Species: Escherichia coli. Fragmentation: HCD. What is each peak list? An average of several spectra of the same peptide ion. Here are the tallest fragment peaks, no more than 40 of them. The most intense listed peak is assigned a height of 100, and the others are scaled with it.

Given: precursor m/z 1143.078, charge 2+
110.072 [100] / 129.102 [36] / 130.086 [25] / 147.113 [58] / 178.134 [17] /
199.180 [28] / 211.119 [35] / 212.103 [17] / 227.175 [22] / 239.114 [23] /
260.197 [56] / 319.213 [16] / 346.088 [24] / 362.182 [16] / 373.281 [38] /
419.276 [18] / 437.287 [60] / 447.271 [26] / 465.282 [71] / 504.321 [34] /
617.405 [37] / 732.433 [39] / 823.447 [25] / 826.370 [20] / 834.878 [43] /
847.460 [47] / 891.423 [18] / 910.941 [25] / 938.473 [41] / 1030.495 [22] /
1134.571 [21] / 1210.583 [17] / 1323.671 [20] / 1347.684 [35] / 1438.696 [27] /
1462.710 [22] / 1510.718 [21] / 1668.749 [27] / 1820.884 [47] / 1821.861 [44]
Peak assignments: 110.072 = imm H | 129.102 = y1-H2O | 130.086 = y1-NH3 | 147.113 = y1 | 199.180 = a2 | 211.119 = int(TH-CO) | 212.103 = int(PN) | 227.175 = b2 | 239.114 = int(TH) | 260.197 = y2 | 346.088 = int(DN(+0.98)D) | 373.281 = y3 | 437.287 = a4 | 447.271 = b4-H2O | 465.282 = b4 | 504.321 = y4 | 617.405 = y5 | 732.433 = y6 | 823.447 = b7 | 826.370 = b15-NH3^2+ | 834.878 = b15^2+ | 847.460 = y7 | 891.423 = b16^2+ | 910.941 = y16^2+ | 938.473 = b8 | 1134.571 = prec-NH3^2+ | 1210.583 = b11 | 1323.671 = b12 | 1347.684 = y12 | 1438.696 = b13 | 1462.710 = y13 | 1668.749 = b15 | 1820.884 = y16 | 1821.861 = y16 13C
Candidates, best first:
1. IITHPNFN(+0.98)GNTLDN(+0.98)DIMLIK 99%
Modifications: deamidation on N8 and deamidation on N14
Formula: C101H161N25O33S
Theoretical neutral mass: 2284.1409 Da
Cleavages seen: 13 of 19
Order taken from the database: T3-H4, P5-F7, G9-T11